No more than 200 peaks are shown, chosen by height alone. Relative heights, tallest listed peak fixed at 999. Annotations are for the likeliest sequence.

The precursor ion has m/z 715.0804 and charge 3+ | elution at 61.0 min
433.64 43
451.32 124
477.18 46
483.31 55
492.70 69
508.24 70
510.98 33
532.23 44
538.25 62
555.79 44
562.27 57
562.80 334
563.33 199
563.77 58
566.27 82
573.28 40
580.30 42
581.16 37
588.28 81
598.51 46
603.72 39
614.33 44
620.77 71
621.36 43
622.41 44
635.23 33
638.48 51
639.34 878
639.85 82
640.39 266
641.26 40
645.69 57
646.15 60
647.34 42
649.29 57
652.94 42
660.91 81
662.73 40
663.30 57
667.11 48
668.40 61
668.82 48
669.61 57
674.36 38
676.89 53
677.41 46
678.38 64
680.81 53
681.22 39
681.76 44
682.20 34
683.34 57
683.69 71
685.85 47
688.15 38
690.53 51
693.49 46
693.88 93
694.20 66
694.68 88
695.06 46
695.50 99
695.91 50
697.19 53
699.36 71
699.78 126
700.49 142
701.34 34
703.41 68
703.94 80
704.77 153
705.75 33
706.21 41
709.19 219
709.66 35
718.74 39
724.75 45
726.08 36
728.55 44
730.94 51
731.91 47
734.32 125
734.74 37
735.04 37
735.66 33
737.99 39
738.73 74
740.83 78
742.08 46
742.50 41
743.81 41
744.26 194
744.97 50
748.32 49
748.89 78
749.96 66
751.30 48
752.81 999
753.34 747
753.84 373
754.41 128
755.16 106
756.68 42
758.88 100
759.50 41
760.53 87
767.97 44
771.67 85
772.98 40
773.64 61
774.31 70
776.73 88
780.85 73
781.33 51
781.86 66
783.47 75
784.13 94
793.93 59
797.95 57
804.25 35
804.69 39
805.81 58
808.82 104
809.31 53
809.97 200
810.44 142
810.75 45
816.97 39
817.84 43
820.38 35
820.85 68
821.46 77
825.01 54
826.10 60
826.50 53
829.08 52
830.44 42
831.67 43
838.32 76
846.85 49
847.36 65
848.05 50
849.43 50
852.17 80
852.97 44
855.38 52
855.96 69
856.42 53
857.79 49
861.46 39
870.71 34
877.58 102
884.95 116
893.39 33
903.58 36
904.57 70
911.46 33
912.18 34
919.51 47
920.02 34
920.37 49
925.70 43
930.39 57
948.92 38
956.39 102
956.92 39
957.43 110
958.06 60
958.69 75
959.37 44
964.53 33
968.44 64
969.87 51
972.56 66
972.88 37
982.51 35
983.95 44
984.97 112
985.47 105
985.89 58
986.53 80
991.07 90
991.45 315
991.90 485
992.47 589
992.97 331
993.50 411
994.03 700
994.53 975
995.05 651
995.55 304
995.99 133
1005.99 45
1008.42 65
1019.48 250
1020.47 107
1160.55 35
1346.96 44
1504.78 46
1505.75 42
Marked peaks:
m/z 451.32: y1+ +K(tmtpro)
m/z 639.34: y3+ +TS
m/z 562.80: y7++
m/z 884.95: y14++
m/z 477.18: b2+ +(tmtpro)-AT
m/z 677.41: b4+ +TV
m/z 734.32: b5+ +G
m/z 904.57: b7+ +AV
m/z 1019.48: b8+ +D
m/z 588.28: b9++ +R
m/z 695.50: b11++ +LT
m/z 1504.78: b12+ +D
m/z 752.81: b12++
m/z 660.91: y9-H2O++
m/z 709.19: precursor-H2O+++
m/z 1020.47: b8+ isotope
m/z 1505.75: b12+ isotope
Proposed peptides:
  (tmtpro)-ATTVGAVDRLTDTSK(tmtpro), near certain
Modifications: a TMTpro tag on the N-terminus and a TMTpro tag on K15 | Molecular formula: C79[13C]14H161N21[15N]4O31 | Calculated monoisotopic mass: 2142.2141 Da | Mass error: +2.4 ppm | Protein match: Tubulin polymerization promoting protein family member 2 (TPPP2, F7GL65) | Residues: 111-125 | Taxon: Macaca mulatta | Order taken from the database: T3-V4, A6-V7, L10-T11, T13-S14

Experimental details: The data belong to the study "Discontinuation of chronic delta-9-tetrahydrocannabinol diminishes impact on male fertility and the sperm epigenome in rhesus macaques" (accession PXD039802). The sample was sourced from Macaca mulatta. Sample conditions: run type: fraction series; material: seminal fluid; mixed conditions: pre-THC, moderate THC, heavy THC and post-discontinuation samples plus pooled reference. Protein digestion was performed with trypsin. The data come from Orbitrap Fusion. Fragment masses are of low resolution, good to about 0.5 m/z.